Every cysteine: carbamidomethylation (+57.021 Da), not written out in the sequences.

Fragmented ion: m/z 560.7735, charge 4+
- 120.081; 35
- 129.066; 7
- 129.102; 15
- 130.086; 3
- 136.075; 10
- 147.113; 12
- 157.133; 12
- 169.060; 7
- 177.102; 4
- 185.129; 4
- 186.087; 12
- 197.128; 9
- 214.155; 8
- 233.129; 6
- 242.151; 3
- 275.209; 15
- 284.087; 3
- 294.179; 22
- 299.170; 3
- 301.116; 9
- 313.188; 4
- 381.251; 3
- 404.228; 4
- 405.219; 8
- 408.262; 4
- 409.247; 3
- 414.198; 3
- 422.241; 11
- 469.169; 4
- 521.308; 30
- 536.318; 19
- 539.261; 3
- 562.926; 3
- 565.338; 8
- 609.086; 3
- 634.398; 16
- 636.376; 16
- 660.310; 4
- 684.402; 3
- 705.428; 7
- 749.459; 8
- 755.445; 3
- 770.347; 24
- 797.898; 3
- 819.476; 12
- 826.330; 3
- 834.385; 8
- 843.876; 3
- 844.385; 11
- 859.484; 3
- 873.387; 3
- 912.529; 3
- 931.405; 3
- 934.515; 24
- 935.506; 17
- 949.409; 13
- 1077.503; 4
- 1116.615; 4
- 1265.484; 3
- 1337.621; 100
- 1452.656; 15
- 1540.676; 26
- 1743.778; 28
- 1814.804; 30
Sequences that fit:
  QLAIAGFSDPYKDAEEDDKK (near certain, 99%)
Molecular formula: C98H150N24O36
Calculated monoisotopic mass: 2239.0645 Da
Matched intensity: 56%
Observed mass: 2239.065 Da
Annotation: 147.113 y1 +K, 275.209 y2 +K, 834.385 y7, 949.409 y8 +D, 1077.503 y9 +K, 539.261 y9++, 414.198 y10+++ +Y, 1337.621 y11 +P, 1452.656 y12 +D, 770.347 y13++ +S, 843.876 y14++ +F, 562.926 y14+++, 1743.778 y15 +G, 1814.804 y16 +A, 242.151 b2 +QL, 313.188 b3 +A, 129.102 y1-H2O, 130.086 y1-NH3, 931.405 y8-H2O, 660.310 y11-H2O++, 408.262 b4-H2O, 409.247 b4-NH3, 536.318 b6-H2O, 214.155 a2, 129.066 internal AG, 157.133 internal LA-CO, 185.129 internal LA, 120.081 F immonium, 136.075 Y immonium

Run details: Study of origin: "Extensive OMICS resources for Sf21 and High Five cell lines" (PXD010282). The study's record names Spodoptera frugiperda and Trichoplusia ni. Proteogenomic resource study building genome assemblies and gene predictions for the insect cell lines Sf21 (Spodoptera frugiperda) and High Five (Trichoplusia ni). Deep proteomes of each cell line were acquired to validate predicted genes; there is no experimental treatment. Experimental condition: strain: High Five; material: cells; extract: tryptic peptides, high pH reversed-phase prefractionated; method: MaxQuant Andromeda peak list, HCD FTMS. Enzyme: trypsin. Note that fragments of known charge are reported as if singly charged.